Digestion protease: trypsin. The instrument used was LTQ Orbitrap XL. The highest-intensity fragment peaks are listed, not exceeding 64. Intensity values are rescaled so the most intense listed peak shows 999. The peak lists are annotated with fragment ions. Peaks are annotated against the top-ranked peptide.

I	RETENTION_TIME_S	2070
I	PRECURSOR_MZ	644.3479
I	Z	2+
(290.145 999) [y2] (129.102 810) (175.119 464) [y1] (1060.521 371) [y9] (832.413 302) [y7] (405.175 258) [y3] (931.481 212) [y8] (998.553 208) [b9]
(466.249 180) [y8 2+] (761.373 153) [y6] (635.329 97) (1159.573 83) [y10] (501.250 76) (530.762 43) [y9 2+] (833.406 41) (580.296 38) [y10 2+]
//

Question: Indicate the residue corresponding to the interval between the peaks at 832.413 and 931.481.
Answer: The spacing comes out at 99.068. That corresponds to valine (V), residue mass 99.068.

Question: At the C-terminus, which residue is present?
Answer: Arginine, R.

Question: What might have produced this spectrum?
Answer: KVEVAVEKN[Deamidated]DR
Reliability: firm, 99%

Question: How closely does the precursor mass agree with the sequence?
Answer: Computed m/z 644.3488, giving -1.4 ppm error.

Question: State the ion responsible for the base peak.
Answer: m/z 290.145 = y2; the last 2 residues (DR), charge 1+.

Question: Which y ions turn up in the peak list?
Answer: y1, y2, y3, y6, y7, y8, y9 and y10.